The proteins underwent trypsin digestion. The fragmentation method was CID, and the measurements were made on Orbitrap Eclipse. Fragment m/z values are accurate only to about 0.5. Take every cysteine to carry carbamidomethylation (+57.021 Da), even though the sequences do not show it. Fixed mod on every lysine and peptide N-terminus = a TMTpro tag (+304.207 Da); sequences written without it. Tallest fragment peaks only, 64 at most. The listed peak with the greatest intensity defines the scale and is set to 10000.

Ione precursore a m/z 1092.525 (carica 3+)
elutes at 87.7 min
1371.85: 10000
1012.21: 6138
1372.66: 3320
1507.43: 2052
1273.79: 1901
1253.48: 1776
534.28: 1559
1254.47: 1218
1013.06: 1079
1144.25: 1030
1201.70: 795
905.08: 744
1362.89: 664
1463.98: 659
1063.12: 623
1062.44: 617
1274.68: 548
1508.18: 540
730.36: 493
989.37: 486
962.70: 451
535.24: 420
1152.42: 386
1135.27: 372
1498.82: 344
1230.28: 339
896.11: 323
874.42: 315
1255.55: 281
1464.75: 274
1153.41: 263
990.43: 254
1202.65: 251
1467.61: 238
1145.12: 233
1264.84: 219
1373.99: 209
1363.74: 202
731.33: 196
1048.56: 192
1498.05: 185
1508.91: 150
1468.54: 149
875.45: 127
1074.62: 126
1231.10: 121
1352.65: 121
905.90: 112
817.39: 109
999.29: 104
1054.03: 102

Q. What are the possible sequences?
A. VEYTPYEEGLHSVDVTYDGSPVPSSPF
Estimated confidence: 0.99

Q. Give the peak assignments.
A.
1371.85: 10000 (b22^2)
1012.21: 6138 (b15^2)
1372.66: 3320 (n/a)
1507.43: 2052 (b25^2)
1273.79: 1901 (b20^2)
1253.48: 1776 (y12)
534.28: 1559 (y5)
1254.47: 1218 (y12+i)
1013.06: 1079 (n/a)
1144.25: 1030 (b17^2)
1201.70: 795 (b18^2)
905.08: 744 (b13^2)
1362.89: 664 (n/a)
1463.98: 659 (n/a)
1063.12: 623 (n/a)
1062.44: 617 (b16^2)
1274.68: 548 (n/a)
1508.18: 540 (n/a)
730.36: 493 (y7)
989.37: 486 (y10)
962.70: 451 (b14^2)
535.24: 420 (y5+i)
1152.42: 386 (y11)
1135.27: 372 (n/a)
1498.82: 344 (n/a)
1230.28: 339 (b19^2)
896.11: 323 (n/a)
874.42: 315 (y9)
1255.55: 281 (n/a)
1464.75: 274 (n/a)
1153.41: 263 (y11+i)
990.43: 254 (y10+i)
1202.65: 251 (n/a)
1467.61: 238 (y14)
1145.12: 233 (n/a)
1264.84: 219 (n/a)
1373.99: 209 (n/a)
1363.74: 202 (n/a)
731.33: 196 (y7+i)
1048.56: 192 (n/a)
1498.05: 185 (n/a)
1508.91: 150 (n/a)
1468.54: 149 (y14+i)
875.45: 127 (y9+i)
1074.62: 126 (n/a)
1231.10: 121 (n/a)
1352.65: 121 (y13)
905.90: 112 (n/a)
817.39: 109 (y8)
999.29: 104 (n/a)
1054.03: 102 (n/a)

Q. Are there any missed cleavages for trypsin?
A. No site was missed.

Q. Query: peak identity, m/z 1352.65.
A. Peak at m/z 1352.65, assigned y13: the last 13 residues (VTYDGSPVPSSPF), charge 1+.

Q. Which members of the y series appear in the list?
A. y5, y7, y8, y9, y10, y11, y12, y13 and y14.

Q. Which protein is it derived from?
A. Filamin-A (FLNA, P21333), residues 1319 to 1345.